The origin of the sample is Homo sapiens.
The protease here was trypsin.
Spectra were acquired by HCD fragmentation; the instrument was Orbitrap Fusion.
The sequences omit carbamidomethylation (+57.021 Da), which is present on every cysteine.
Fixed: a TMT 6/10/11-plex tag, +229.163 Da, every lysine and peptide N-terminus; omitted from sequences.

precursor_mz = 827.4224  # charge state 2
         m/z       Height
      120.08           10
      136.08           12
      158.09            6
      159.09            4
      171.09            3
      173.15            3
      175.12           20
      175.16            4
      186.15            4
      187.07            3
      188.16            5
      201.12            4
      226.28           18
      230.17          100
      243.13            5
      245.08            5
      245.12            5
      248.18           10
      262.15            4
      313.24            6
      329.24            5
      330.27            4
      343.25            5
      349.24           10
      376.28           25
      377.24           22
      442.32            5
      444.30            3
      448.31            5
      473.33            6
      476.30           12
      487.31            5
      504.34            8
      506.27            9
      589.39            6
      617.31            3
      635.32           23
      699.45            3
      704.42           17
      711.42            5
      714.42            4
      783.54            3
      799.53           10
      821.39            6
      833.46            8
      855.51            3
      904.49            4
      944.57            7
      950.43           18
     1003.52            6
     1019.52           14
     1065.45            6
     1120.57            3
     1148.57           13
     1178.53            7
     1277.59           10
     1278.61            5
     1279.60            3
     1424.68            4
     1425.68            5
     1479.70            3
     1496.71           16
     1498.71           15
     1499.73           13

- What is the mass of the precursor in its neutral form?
  It comes to 1652.830 Da, via (m/z − 1.00728) × 2.

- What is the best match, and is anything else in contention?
  FVLDEADEMLSR (99%)

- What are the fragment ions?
  120.08 -> immonium F; 158.09 -> y1-NH3; 175.12 -> y1; 187.07 -> int. AD; 201.12 -> int. LS; 230.17 -> cleaved tag; 245.08 -> int. DE; 245.12 -> y2-NH3; 262.15 -> y2; 349.24 -> a1; 377.24 -> b1; 448.31 -> a2; 476.30 -> b2; 506.27 -> y4; 589.39 -> b3; 617.31 -> y5-H2O; 635.32 -> y5; 704.42 -> b4; 821.39 -> y7; 833.46 -> b5; 904.49 -> b6; 950.43 -> y8; 1019.52 -> b7; 1065.45 -> y9; 1120.57 -> a8; 1148.57 -> b8; 1178.53 -> y10; 1277.59 -> y11; 1279.60 -> b9; 1479.70 -> b11

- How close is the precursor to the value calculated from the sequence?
  The m/z should be 827.4214 in theory, so the error is +1.2 ppm.

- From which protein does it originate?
  Eukaryotic initiation factor 4A-I (EIF4A1, P60842), residues 179 to 190; the same sequence is also encoded elsewhere (other genes: 1).

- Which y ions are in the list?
  y1, y2, y4, y5, y7, y8, y9, y10 and y11.

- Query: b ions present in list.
  b1, b2, b3, b4, b5, b6, b7, b8, b9 and b11.